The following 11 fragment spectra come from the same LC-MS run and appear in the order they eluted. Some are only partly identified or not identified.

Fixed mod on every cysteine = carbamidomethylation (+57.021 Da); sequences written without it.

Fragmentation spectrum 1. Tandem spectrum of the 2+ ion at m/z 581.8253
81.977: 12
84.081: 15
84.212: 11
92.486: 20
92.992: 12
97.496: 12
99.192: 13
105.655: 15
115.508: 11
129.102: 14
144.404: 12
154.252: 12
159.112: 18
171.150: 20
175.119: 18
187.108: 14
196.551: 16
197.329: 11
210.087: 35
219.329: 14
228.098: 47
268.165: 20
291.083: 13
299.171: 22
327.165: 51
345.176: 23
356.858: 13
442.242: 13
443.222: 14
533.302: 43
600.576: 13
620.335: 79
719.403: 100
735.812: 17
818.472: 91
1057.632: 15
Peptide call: ASSVVVSGTSIR
Certainty: highly likely
Formula: C48H87N15O18
Calculated monoisotopic mass: 1161.6354 Da
Intensity explained: 55%
Source protein: Fumarylacetoacetase (FAH, A0A671THW5)
Observed mass: 1161.636 Da
Fragment annotation: SV-CO internal = 159.112; y1 = 175.119; SV internal = 187.108; b3-H2O = 228.098; b4-H2O = 327.165; b4 = 345.176; y5 = 533.302; y6 = 620.335; y7 = 719.403; y8 = 818.472

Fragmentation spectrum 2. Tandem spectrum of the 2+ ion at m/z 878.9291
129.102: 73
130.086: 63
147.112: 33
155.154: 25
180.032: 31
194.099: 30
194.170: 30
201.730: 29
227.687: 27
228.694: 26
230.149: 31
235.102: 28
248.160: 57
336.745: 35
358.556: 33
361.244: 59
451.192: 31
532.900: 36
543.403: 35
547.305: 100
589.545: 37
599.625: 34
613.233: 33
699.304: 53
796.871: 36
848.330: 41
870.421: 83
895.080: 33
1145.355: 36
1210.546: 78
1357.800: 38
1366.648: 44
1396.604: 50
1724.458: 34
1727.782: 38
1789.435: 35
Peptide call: KFDEGRNTFDGELTK
Certainty: highly likely
Formula: C76H117N21O27
Calculated monoisotopic mass: 1755.8428 Da
Intensity explained: 47%
Source protein: Protein disulfide-isomerase (P4HB, A0A671TNP4)
Observed mass: 1755.844 Da
Fragment annotation: y1-H2O = 129.102; y1-NH3 = 130.086; y1 = 147.112; y2-H2O = 230.149; y2 = 248.160; y3 = 361.244; y5 = 547.305; b14-H2O^2 = 796.871; prec-NH3^2 = 870.421; b10 = 1210.546; y12 = 1366.648; b12 = 1396.604

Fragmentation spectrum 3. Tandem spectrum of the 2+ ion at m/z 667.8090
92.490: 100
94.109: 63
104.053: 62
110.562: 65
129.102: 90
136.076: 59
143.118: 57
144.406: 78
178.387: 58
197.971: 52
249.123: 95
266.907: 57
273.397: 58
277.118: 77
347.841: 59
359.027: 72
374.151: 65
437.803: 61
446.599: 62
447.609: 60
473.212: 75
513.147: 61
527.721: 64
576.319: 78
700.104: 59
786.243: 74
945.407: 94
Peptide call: EFLPEDEDVNK
Certainty: about even
Observed mass: 1333.603 Da
Fragment annotation: y1-H2O = 129.102; a2 = 249.123; b2 = 277.118; y8^2 = 473.212; y8 = 945.407

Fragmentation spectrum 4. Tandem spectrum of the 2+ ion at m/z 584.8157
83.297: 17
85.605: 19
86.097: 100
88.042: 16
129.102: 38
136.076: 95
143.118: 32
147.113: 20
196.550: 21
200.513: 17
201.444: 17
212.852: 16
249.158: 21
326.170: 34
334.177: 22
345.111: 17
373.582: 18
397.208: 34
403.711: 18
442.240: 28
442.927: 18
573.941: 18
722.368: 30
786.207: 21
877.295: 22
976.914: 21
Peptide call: AVYIPDIYSK
Certainty: highly likely
Formula: C56H85N11O16
Calculated monoisotopic mass: 1167.6176 Da
Intensity explained: 56%
Source protein: E3 UFM1-protein ligase 1 (UFL1, A0A671U920)
Observed mass: 1167.617 Da
Fragment annotation: imm. L/I = 86.097; y1-H2O = 129.102; imm. Y = 136.076; a2 = 143.118; y1 = 147.113; IPD internal = 326.170; b3 = 334.177; y3 = 397.208; y6 = 722.368

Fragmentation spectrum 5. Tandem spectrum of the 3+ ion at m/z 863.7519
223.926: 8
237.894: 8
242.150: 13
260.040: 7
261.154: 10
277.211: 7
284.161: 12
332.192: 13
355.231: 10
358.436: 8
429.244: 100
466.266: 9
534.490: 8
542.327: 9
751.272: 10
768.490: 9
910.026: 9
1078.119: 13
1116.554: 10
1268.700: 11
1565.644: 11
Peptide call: YGPGFHSDMDGNSSIQQILIPANK
Certainty: highly likely
Formula: C113H173N31O37S
Calculated monoisotopic mass: 2588.2329 Da
Intensity explained: 56%
Source protein: Far upstream element (FUSE) binding protein 3 (FUBP3, A0A671YPZ9)
Observed mass: 2588.234 Da
Fragment annotation: IQ internal = 242.150; y2 = 261.154; y3 = 332.192; QIL internal = 355.231; y4 = 429.244; y5 = 542.327; y7 = 768.490

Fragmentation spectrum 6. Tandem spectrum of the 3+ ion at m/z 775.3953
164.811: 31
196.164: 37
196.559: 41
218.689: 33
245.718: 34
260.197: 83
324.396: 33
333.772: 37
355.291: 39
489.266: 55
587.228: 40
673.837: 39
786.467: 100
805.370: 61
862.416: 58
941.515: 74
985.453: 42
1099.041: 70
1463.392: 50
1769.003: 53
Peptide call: KGPAAERDYSNYWAIINDLK
Certainty: about even
Observed mass: 2323.164 Da
Fragment annotation: y2 = 260.197; y4 = 489.266; y7 = 786.467; b14^2 = 805.370

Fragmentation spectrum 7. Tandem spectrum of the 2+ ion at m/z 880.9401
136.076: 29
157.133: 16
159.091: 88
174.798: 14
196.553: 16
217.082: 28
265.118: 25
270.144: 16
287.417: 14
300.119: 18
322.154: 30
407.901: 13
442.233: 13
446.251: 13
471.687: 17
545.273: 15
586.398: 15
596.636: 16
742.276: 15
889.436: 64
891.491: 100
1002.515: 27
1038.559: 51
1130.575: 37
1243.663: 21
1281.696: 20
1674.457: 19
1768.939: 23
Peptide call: TDTYELFPATFQTVK
Certainty: about even
Observed mass: 1759.866 Da
Fragment annotation: imm. Y = 136.076; b2 = 217.082; PAT internal = 270.144; b3-H2O = 300.119; y8^2 = 446.251; PATFQ internal = 545.273; y8 = 891.491; y9 = 1038.559

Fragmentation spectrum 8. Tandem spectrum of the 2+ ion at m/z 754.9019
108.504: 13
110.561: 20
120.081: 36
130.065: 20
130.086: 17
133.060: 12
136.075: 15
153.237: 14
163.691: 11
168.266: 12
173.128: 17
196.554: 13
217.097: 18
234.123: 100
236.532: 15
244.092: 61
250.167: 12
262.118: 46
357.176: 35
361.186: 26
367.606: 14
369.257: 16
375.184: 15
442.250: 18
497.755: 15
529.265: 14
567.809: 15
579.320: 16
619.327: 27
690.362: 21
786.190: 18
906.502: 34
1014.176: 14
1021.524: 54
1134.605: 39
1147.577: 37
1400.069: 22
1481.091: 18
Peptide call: SSSILDDVLRFEK
Certainty: highly likely
Formula: C66H109N17O23
Calculated monoisotopic mass: 1507.7882 Da
Intensity explained: 37%
Source protein: Fibrinogen gamma chain (FGG, A0A671YIN0)
Observed mass: 1507.789 Da
Fragment annotation: imm. F = 120.081; y1-NH3 = 130.086; b3-H2O = 244.092; b4-H2O = 357.176; VLR internal = 369.257; b4 = 375.184; y9^2 = 567.809; y4 = 579.320; y7 = 906.502; y8 = 1021.524; y9 = 1134.605

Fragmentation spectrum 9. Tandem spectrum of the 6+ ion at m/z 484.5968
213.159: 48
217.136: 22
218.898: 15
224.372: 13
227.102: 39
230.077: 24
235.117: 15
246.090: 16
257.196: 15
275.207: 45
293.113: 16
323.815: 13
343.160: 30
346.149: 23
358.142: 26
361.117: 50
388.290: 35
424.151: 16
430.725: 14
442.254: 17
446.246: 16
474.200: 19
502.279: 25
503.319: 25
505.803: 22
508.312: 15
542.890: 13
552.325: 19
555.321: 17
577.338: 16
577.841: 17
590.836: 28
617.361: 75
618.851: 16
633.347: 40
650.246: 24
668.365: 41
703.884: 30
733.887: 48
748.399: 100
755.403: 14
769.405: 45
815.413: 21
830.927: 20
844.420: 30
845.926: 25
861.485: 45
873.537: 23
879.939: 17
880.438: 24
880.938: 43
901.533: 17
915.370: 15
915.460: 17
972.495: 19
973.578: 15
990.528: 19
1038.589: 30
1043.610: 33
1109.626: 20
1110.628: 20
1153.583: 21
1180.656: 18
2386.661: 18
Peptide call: VLAAGGRPIIGHLHPEMYEIMNDIKK
Certainty: highly likely
Formula: C130H212N36O35S2
Calculated monoisotopic mass: 2901.5357 Da
Intensity explained: 38%
Source protein: Alanine--glyoxylate aminotransferase (AGXT, A0A671UVS9)
Observed mass: 2901.537 Da
Fragment annotation: b2 = 213.159; y2-H2O = 257.196; y2 = 275.207; NDI internal = 343.160; PEM internal = 358.142; MND internal = 361.117; y3 = 388.290; EMY internal = 424.151; IMND internal = 474.200; y4 = 503.319; y5 = 617.361; PEMYE internal = 650.246; y6 = 748.399; y7 = 861.485; y14^2 = 880.938; y8 = 990.528; y9 = 1153.583

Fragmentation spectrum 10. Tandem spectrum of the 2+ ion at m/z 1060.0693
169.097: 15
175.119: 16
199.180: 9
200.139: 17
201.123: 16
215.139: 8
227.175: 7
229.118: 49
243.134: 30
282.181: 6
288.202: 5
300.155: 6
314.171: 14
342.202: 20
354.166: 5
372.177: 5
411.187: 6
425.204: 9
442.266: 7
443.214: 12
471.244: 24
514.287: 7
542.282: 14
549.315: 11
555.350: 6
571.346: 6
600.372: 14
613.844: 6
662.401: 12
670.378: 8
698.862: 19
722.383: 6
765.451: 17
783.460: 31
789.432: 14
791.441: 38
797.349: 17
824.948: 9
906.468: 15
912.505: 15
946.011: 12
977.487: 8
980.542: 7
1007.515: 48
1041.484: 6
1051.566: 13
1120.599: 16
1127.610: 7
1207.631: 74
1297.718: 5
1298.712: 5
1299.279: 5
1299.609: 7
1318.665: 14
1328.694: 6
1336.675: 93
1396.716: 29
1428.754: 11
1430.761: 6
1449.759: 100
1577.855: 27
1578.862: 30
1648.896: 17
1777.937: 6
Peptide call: VELEAKLESLTDEINFLR
Certainty: almost certain
Formula: C94H155N23O32
Calculated monoisotopic mass: 2118.1208 Da
Intensity explained: 78%
Observed mass: 2118.124 Da
Fragment annotation: y1 = 175.119; AK internal = 200.139; a2 = 201.123; LT internal = 215.139; b2 = 229.118; EL internal = 243.134; y2 = 288.202; LEA internal = 314.171; b3 = 342.202; ELE-H2O internal = 354.166; ELE internal = 372.177; LEAK internal = 442.266; ELEA internal = 443.214; b4 = 471.244; a5 = 514.287; b5 = 542.282; y4 = 549.315; y5 = 662.401; b6 = 670.378; b7-H2O = 765.451; b7 = 783.460; y13^2 = 789.432; y6 = 791.441; y14^2 = 824.948; y7 = 906.468; b8 = 912.505; y16^2 = 946.011; y8 = 1007.515; y9 = 1120.599; y10 = 1207.631; y11-H2O = 1318.665; b12 = 1328.694; y11 = 1336.675; y12 = 1449.759; y13 = 1577.855; y13 iso1 = 1578.862; y14 = 1648.896; y15 = 1777.937

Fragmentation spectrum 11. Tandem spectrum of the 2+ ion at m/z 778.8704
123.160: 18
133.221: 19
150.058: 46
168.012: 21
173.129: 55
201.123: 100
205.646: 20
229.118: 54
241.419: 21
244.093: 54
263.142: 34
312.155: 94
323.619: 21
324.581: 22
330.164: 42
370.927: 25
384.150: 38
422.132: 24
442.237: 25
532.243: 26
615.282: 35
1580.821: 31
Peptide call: DITMATFIDQASLM
Certainty: highly likely
Formula: C67H109N15O23S2
Calculated monoisotopic mass: 1555.7262 Da
Intensity explained: 59%
Source protein: Pterin-4-alpha-carbinolamine dehydratase (PCBD1, A0A671XME6)
Observed mass: 1555.726 Da
Fragment annotation: y1 = 150.058; a2 = 201.123; b2 = 229.118; DQ internal = 244.093; y2 = 263.142; b3-H2O = 312.155; b3 = 330.164; b5 = 532.243; b6-H2O = 615.282

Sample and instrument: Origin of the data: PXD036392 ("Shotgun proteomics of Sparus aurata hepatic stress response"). Origin (species): Sparus aurata. Sample conditions: material: liver; trial: overcrowding; time: 54 days. Digested with trypsin. The data come from Q Exactive.